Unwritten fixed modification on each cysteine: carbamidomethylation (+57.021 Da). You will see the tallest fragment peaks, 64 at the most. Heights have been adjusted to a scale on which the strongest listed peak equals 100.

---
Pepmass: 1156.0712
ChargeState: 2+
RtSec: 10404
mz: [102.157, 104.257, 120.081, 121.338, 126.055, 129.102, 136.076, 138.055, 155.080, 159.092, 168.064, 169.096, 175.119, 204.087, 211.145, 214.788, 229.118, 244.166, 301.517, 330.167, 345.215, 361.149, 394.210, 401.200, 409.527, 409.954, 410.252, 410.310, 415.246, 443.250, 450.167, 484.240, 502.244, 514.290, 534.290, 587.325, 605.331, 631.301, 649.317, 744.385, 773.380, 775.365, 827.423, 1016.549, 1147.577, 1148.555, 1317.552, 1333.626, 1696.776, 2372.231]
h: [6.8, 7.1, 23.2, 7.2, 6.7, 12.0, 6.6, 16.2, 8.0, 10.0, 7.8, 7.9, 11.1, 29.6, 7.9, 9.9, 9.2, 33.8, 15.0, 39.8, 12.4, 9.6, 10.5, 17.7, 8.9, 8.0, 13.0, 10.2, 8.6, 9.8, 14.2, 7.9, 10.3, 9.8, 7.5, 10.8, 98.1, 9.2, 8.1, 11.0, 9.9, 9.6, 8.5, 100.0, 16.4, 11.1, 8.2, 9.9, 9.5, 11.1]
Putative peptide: unidentified

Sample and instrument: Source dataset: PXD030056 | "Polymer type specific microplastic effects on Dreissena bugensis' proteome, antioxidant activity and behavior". The sample is from Dreissena rostriformis bugensis. Conditions of this sample: material: digestive gland. Enzymatic digestion was performed using trypsin. Instrument: Q Exactive HF-X.